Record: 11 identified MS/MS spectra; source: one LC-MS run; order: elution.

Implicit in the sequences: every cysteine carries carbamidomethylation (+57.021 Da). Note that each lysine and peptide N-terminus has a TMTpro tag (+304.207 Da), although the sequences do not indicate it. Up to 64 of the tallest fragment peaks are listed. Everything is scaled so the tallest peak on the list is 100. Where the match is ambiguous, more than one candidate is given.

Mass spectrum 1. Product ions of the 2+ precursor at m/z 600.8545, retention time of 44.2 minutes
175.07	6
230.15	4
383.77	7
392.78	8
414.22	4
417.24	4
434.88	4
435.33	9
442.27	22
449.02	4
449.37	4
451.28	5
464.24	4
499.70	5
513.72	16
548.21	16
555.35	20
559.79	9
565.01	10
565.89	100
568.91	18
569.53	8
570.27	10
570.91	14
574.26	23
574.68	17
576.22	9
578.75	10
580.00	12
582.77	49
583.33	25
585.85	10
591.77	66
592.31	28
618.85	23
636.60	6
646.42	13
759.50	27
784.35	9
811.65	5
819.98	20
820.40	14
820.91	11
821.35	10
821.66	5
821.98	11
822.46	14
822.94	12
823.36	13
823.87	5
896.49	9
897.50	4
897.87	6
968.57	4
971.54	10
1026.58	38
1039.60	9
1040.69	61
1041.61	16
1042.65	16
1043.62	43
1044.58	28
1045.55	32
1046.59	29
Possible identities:
- HLGTAIER | 0.98
Mass error: -0.2 ppm
From protein: DNA/RNA helicase of DEAD/DEAH box family (KY5_3020, A0A291Q900)
Stretches of unproven order: G3-A5
Peak identities: y1 at 175.07, y3 at 417.24, y6 at 646.42, y7 at 759.50, b1 at 442.27, b2 at 555.35, b5 at 784.35, b6²⁺ at 449.37, b7 at 1026.58, a1 at 414.22, precursor-H2O²⁺ at 591.77

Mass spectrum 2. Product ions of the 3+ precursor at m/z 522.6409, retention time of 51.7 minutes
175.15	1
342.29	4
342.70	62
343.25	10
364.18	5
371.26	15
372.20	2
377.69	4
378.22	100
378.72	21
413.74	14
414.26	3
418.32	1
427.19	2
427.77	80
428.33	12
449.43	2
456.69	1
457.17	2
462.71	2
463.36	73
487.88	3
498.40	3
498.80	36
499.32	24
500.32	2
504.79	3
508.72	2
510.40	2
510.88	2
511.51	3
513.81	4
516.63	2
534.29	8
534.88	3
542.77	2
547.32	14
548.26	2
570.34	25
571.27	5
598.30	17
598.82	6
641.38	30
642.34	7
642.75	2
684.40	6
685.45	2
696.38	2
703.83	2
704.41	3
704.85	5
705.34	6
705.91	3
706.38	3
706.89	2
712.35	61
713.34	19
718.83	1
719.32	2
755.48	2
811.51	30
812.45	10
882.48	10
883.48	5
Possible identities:
- IEHAVAAAQPVR | 0.99
Mass error: -0.1 ppm
From protein: Cys-tRNA(Pro) deacylase YbaK (KY5_4088c, A0A291QC71)
Stretches of unproven order: P10-V11
Peak identities: y3 at 371.26, y4 at 499.32, y5 at 570.34, y6 at 641.38, y7 at 712.35, y8 at 811.51, y9 at 882.48, y10²⁺ at 510.40, b1 at 418.32, b2 at 547.32, b3 at 684.40, b3²⁺ at 342.70, b4 at 755.48, b4²⁺ at 378.22, b5²⁺ at 427.77, b6²⁺ at 463.36, b7²⁺ at 498.80, b8²⁺ at 534.29, b9²⁺ at 598.30, b11²⁺ at 696.38, y3 M+1 at 372.20, y4 M+1 at 500.32, b2 M+1 at 548.26, y5 M+1 at 571.27, y6 M+1 at 642.34, b3 M+1 at 685.45, y7 M+1 at 713.34, y8 M+1 at 812.45, y9 M+1 at 883.48

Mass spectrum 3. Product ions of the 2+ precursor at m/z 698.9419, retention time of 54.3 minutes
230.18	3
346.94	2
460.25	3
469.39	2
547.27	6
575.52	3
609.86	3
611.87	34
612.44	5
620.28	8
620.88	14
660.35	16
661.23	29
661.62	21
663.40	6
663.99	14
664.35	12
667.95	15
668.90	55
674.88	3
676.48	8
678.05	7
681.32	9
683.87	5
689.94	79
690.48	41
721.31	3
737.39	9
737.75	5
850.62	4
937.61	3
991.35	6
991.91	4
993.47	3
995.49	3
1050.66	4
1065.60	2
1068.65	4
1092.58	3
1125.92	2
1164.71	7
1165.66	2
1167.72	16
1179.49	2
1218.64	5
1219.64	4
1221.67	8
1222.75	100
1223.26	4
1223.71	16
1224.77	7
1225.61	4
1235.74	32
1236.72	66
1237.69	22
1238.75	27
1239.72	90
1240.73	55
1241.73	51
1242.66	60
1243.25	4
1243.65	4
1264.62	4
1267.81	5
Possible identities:
- KLSLGDR | 0.95
Mass error: -0.2 ppm
Stretches of unproven order: G5-D6
Peak identities: y4 at 460.25, y5 at 547.27, y6 at 660.35, b1 at 737.39, b2 at 850.62, b3 at 937.61, b4 at 1050.66, b6 at 1222.75, b6²⁺ at 611.87, precursor-H2O²⁺ at 689.94

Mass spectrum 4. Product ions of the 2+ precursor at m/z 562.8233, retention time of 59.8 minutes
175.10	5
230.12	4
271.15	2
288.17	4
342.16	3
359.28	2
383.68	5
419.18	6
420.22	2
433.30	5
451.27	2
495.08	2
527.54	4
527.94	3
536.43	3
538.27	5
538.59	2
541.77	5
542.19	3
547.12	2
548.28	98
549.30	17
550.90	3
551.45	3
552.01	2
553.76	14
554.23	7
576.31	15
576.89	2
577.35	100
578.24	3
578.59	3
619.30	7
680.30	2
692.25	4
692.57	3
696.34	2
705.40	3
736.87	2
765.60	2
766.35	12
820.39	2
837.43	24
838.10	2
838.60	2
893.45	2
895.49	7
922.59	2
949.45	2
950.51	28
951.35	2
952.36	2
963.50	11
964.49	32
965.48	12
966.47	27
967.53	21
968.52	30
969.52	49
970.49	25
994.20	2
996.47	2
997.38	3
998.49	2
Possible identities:
- QDAFALR | 0.99
Mass error: +0.9 ppm
From protein: acetyl-CoA C-acyltransferase (KY5_7306, A0A291QLH1)
Stretches of unproven order: none
Peak identities: y1 at 175.10, y2 at 288.17, y5 at 577.35, b1 at 433.30, b2 at 548.28, b3 at 619.30, b4 at 766.35, b5 at 837.43, b6 at 950.51, y2-NH3 at 271.15, y3-NH3 at 342.16, precursor-H2O²⁺ at 553.76, b2 M+1 at 549.30, y5 M+1 at 578.24, b6 M+1 at 951.35

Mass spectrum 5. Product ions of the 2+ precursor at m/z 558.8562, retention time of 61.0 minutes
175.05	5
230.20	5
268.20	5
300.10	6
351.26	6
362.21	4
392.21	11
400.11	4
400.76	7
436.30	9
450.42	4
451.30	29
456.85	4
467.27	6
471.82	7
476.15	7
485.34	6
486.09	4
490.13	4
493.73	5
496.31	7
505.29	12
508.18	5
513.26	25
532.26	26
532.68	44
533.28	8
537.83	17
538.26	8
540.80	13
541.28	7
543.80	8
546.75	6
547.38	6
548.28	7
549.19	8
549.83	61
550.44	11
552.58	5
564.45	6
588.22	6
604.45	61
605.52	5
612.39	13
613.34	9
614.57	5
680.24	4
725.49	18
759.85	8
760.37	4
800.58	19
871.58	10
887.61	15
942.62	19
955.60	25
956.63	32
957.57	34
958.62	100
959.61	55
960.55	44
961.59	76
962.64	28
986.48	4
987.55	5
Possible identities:
- SLVPVAAR | 0.99
Mass error: -0.8 ppm
Stretches of unproven order: P4-V5
Peak identities: y1 at 175.05, y5 at 513.26, y6 at 612.39, y7 at 725.49, b1 at 392.21, b2 at 505.29, b3 at 604.45, b5 at 800.58, b6 at 871.58, b7 at 942.62, y3-NH3 at 300.10, y5-NH3 at 496.31, precursor-H2O²⁺ at 549.83, b3 M+1 at 605.52

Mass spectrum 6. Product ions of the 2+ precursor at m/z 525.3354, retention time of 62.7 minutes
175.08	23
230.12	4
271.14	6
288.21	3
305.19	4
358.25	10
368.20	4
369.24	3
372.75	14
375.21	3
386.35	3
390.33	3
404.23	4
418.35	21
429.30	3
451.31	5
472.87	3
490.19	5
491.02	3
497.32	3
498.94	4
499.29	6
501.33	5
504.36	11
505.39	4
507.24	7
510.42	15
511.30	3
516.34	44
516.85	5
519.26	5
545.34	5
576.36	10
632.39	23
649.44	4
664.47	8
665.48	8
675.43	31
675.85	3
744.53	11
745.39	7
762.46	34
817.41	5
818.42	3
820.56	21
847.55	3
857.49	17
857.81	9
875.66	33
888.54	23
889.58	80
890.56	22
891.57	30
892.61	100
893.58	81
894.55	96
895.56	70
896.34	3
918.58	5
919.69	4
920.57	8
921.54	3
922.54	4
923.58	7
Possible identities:
- LSAVSIR | 0.99
Mass error: -0.3 ppm
From protein: L-fuco-beta-pyranose dehydrogenase (KY5_3612, A0A291QA16)
Stretches of unproven order: none
Peak identities: y1 at 175.08, y2 at 288.21, y3 at 375.21, y5 at 545.34, y6 at 632.39, b1 at 418.35, b3 at 576.36, b4 at 675.43, b5 at 762.46, b6 at 875.66, y2-NH3 at 271.14, y3-NH3 at 358.25, b5-H2O at 744.53, b6-H2O at 857.49, a1 at 390.33, a6 at 847.55, precursor-H2O²⁺ at 516.34

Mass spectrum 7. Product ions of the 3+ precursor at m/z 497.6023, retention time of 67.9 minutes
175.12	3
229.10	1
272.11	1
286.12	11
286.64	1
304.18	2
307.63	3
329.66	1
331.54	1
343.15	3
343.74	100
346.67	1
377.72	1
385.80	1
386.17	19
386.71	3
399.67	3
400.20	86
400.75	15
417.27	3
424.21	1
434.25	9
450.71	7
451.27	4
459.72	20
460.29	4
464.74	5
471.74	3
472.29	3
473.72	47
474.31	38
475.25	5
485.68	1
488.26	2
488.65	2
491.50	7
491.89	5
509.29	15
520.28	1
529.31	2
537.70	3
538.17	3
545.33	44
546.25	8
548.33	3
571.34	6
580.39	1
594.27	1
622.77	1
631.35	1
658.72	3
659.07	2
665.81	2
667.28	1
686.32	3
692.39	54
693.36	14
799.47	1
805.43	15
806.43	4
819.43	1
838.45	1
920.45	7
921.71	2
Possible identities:
- EHDLFAGLER | 0.99
Mass error: +0.1 ppm
From protein: 1D-myo-inositol 2-acetamido-2-deoxy-alpha-D-glucopyranoside deacetylase (mshB, A0A291QEW4)
Stretches of unproven order: L8-E9
Peak identities: y1 at 175.12, y3 at 417.27, y4 at 474.31, y5 at 545.33, y6 at 692.39, y7 at 805.43, y8 at 920.45, b1 at 434.25, b2 at 571.34, b3 at 686.32, b3²⁺ at 343.74, b5²⁺ at 473.72, b6²⁺ at 509.29, b7²⁺ at 537.70, b9²⁺ at 659.07, b5-H2O²⁺ at 464.74, y2-H2O or b2²⁺ at 286.12, b4²⁺ or y3-NH3 at 400.20, y4 M+1 at 475.25, y5 M+1 at 546.25, y6 M+1 at 693.36, y7 M+1 at 806.43

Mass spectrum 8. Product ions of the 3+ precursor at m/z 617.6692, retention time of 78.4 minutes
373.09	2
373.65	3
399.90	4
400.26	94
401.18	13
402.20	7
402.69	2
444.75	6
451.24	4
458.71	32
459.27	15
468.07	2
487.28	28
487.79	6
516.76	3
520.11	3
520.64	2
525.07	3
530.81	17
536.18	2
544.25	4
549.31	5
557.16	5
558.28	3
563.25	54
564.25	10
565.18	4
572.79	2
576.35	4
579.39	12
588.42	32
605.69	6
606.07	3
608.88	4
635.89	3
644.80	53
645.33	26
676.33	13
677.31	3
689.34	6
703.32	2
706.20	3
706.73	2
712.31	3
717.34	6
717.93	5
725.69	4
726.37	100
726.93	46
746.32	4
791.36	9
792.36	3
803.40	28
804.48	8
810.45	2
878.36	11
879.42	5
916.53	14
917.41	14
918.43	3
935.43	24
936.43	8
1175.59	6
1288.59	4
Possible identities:
- GVDLGGIGSDLYPAGR | 0.99
Mass error: -0.1 ppm
From protein: Phytase-like domain-containing protein (KY5_0552, A0A291Q1F8)
Stretches of unproven order: G1-D3, P13-A14, G15-R16
Peak identities: y4 at 400.26, y5 at 563.25, y6 at 676.33, y7 at 791.36, y8 at 878.36, y9 at 935.43, b3 at 576.35, b4 at 689.34, b5 at 746.32, b6 at 803.40, b7 at 916.53, b7²⁺ at 458.71, b8²⁺ at 487.28, b9²⁺ at 530.81, b10 at 1175.59, b10²⁺ at 588.42, b11 at 1288.59, b11²⁺ at 644.80, b12²⁺ at 726.37, b14²⁺ at 810.45, b10-H2O²⁺ at 579.39, b12-H2O²⁺ at 717.34, y4 M+1 at 401.18, y5 M+1 at 564.25, y6 M+1 at 677.31, y7 M+1 at 792.36, b6 M+1 at 804.48, y8 M+1 at 879.42, y9 M+1 at 936.43

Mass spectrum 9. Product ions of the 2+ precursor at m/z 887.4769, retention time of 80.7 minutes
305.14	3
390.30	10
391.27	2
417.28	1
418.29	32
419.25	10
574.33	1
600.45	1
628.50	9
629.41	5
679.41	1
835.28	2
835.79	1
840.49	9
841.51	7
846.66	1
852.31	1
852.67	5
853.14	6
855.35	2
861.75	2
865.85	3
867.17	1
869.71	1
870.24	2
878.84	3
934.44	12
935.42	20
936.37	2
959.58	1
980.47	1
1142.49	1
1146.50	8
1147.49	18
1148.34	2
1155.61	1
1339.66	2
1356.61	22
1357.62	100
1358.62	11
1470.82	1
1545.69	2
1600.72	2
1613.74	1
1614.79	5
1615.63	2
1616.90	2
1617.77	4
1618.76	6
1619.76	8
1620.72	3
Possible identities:
- IPIPDGWAGGTTER | 0.90
Mass error: +0.6 ppm
From protein: DUF2510 domain-containing protein (KY5_7023c, A0A291QK07)
Stretches of unproven order: P2-I3, P4-D5, G6-T12, E13-R14
Peak identities: y9 at 934.44, y11 at 1146.50, y13 at 1356.61, b1 at 418.29, b3 at 628.50, b5 at 840.49, b12 at 1470.82, y13-NH3 at 1339.66, a1 at 390.30, a3 at 600.45, b1 M+1 at 419.25, b3 M+1 at 629.41

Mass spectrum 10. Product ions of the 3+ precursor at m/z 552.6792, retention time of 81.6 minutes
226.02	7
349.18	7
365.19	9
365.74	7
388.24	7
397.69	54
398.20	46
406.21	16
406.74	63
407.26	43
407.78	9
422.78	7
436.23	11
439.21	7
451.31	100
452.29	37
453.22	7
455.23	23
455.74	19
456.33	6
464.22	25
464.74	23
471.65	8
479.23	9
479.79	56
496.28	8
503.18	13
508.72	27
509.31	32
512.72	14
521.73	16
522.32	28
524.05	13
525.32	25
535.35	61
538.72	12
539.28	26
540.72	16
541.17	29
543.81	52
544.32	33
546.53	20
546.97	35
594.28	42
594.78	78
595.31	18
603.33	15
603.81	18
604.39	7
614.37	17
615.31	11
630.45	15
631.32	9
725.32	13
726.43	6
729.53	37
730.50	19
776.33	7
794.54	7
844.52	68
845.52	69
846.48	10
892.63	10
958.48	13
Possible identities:
- VLLVDPTYK | 0.99
Mass error: +0.2 ppm
Stretches of unproven order: V1-L3
Peak identities: y1 at 451.31, y1²⁺ at 226.02, y2 at 614.37, y4²⁺ at 406.74, y5²⁺ at 464.22, b3 at 630.45, b4 at 729.53, b4²⁺ at 365.19, b5 at 844.52, b5²⁺ at 422.78, b6²⁺ at 471.65, b7²⁺ at 522.32, b8²⁺ at 603.81, y4-H2O at 794.54, precursor-H2O³⁺ at 546.97, y1 M+1 at 452.29, b4 M+1 at 730.50

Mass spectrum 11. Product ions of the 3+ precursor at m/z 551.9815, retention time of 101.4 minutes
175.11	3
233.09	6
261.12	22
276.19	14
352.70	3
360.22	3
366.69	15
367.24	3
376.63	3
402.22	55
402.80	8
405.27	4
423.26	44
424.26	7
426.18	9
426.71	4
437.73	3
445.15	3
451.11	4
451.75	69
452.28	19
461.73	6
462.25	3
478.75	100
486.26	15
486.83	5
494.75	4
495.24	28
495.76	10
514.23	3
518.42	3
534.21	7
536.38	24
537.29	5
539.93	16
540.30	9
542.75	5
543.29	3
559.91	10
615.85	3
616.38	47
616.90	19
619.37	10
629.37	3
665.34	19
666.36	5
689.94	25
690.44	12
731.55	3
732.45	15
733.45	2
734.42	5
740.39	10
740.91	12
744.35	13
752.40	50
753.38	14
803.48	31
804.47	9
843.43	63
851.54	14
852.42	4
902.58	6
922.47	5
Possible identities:
- WAGLAVSELFTR | 0.99
Mass error: +1.0 ppm
From protein: Carboxylic ester hydrolase (KY5_5583, A0A291QFX4)
Stretches of unproven order: W1-G3
Peak identities: y1 at 175.11, y2 at 276.19, y3 at 423.26, y4 at 536.38, y5 at 665.34, y6 at 752.40, y6²⁺ at 376.63, y7 at 851.54, y7²⁺ at 426.18, y8 at 922.47, y8²⁺ at 461.73, b3 at 619.37, b4 at 732.45, b4²⁺ at 366.69, b5 at 803.48, b5²⁺ at 402.22, b6 at 902.58, b6²⁺ at 451.75, b7²⁺ at 495.24, b8²⁺ at 559.91, b9²⁺ at 616.38, b10²⁺ at 689.94, b11²⁺ at 740.39, y3-H2O at 405.27, y6-H2O at 734.42, b7-H2O²⁺ at 486.26, y3 M+1 at 424.26, y4 M+1 at 537.29, y5 M+1 at 666.36, b4 M+1 at 733.45, y6 M+1 at 753.38, b5 M+1 at 804.47, y7 M+1 at 852.42

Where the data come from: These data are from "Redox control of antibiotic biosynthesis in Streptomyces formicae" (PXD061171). Species sampled: Streptomyces formicae. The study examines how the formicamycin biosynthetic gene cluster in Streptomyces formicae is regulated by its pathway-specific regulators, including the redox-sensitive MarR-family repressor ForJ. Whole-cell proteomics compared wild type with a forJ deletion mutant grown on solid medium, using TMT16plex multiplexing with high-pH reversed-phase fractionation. Experimental condition: material: whole-cell biomass; medium: SFM agar; time: 5 days growth. The enzyme used for digestion was trypsin. Spectra were acquired by CID fragmentation; the instrument was Orbitrap Eclipse. Fragment masses are of low resolution, good to about 0.5 m/z.